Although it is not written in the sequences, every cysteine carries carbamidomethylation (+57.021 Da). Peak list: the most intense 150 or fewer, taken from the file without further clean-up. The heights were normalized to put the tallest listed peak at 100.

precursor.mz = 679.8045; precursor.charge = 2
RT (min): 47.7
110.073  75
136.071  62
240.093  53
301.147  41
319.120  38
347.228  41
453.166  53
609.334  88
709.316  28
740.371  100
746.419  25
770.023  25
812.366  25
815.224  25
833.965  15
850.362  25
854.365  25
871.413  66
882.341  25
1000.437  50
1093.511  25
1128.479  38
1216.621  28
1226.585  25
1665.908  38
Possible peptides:
  ETQEMMDFSIK | 0.99
Modifications: none | Calculated monoisotopic mass: 1357.5894 Da | Error: +3.7 ppm | Explained intensity: 39% | Bonds covered: 6 of 10 | Observed mass: 1357.594 Da | Residues the ladder does not order: E1-T2, D7-F8, S9-K11
Identified fragments:
740.37,y_6
609.33,y_5
871.41,y_7
1000.44,y_8
347.23,y_3
1128.48,y_9
854.37,y_7-NH3

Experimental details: Digestion enzyme: trypsin.